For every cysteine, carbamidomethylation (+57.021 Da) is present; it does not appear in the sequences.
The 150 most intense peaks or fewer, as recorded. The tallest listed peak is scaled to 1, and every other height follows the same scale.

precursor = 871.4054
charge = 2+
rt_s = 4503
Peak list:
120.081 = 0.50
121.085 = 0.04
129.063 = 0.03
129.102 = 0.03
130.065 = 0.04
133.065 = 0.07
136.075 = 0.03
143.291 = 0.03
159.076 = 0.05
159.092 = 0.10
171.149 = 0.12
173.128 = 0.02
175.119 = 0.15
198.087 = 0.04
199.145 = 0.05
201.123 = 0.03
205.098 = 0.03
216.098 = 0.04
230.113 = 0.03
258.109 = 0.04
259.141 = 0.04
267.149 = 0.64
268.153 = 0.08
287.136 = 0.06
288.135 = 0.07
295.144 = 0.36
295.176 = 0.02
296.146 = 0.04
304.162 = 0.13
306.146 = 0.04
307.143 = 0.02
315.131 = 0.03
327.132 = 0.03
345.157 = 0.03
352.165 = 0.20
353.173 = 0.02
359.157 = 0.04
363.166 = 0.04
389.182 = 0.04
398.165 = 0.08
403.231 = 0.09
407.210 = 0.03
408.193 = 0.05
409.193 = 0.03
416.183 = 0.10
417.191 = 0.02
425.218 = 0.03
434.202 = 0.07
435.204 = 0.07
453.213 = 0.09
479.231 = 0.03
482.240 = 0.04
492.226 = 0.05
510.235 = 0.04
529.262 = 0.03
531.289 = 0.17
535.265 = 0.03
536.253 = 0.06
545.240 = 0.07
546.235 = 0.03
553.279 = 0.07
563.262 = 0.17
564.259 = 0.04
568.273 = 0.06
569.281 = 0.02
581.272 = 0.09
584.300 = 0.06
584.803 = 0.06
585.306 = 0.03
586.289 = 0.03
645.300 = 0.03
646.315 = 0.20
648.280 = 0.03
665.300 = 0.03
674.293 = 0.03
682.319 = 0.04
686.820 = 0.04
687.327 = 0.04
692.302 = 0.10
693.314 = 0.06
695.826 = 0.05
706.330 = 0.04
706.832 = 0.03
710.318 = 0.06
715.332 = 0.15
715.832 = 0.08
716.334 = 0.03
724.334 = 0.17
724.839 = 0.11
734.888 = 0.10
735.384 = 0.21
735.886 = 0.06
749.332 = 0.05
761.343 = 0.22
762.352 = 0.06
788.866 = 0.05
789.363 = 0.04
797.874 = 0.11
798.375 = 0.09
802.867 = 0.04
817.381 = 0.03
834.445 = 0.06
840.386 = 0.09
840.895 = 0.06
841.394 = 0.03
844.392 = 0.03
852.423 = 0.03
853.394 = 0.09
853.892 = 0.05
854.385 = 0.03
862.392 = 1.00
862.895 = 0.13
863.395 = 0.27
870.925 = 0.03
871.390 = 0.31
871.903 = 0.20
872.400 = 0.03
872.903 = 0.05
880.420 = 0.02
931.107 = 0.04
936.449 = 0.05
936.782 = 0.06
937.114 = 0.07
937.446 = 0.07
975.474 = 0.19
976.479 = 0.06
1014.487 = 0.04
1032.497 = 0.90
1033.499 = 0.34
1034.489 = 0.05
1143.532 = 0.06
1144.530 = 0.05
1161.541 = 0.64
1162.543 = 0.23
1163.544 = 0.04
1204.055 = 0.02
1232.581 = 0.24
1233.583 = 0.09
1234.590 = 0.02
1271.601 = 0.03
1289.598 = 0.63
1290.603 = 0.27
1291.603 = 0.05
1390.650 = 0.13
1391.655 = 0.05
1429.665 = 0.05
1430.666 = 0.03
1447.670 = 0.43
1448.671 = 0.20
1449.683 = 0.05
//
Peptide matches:
#1 FFGTGAEGLTDDQVER: 99%
Chemical formula: C75H112N20O28 | Backbone bonds with an ion: 15 of 15 | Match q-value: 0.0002 | Source protein: Calcium-transporting ATPase (WBGene00275943, A0A2A6BBJ4) | Organism: Pristionchus pacificus | Stretches of unproven order: none
Interpreted peaks:
862.392 y7
1032.497 y9
267.149 a2
1161.541 y10
1289.598 y12
120.081 imm. F
1447.670 y14
295.144 b2
1033.499 y9 iso1
863.395 y7 iso1
1290.603 y12 iso1
1232.581 y11
1162.543 y10 iso1
761.343 y6
1448.671 y14 iso1
646.315 y5
352.165 b3
975.474 y8
531.289 y4
724.334 y14^2+
563.262 b6-H2O
715.332 y14-H2O^2+
175.119 y1
304.162 y2
1390.650 y13
797.874 y15^2+
724.839 y14^2+ iso1
692.302 b7-H2O
1233.583 y11 iso1
403.231 y3
581.272 b6
798.375 y15^2+ iso1
453.213 b4
268.153 a2 iso1
715.832 y14-H2O^2+ iso1
553.279 a6
288.135 FGT-H2O internal
976.479 y8 iso1
1143.532 y10-H2O
287.136 y2-NH3
762.352 y6 iso1
710.318 b7
695.826 y13^2+
1391.655 y13 iso1
749.332 b8-H2O
492.226 b5-H2O
1429.665 y14-H2O
1291.603 y12 iso2
1449.683 y14 iso2
1144.530 y10-H2O iso1
159.076 GT internal
788.866 y15-H2O^2+
1014.487 y9-H2O
216.098 GTG internal
306.146 FGT internal
359.157 TGAE internal
1163.544 y10 iso2
510.235 b5
686.820 y13-H2O^2+
258.109 GAE internal
198.087 GTG-H2O internal
121.085 imm. F iso1
687.327 y13-H2O^2+ iso1
789.363 y15-H2O^2+ iso1
363.166 FGTG internal
296.146 b2 iso1
482.240 a5
682.319 a7
645.300 y12^2+
425.218 a4
716.334 y14-H2O^2+ iso2
230.113 TGA internal
479.231 y8-H2O^2+
1430.666 y14-H2O iso1
205.098 FG internal
315.131 GAEG internal
852.423 a9
1234.590 y11 iso2
880.420 b9

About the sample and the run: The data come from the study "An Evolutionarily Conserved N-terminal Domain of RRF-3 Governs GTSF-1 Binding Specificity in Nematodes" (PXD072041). Species in the dataset: Caenorhabditis briggsae and Pristionchus pacificus. The peptides come from proteins digested with trypsin. Instrument = Q Exactive Plus; fragmentation = HCD.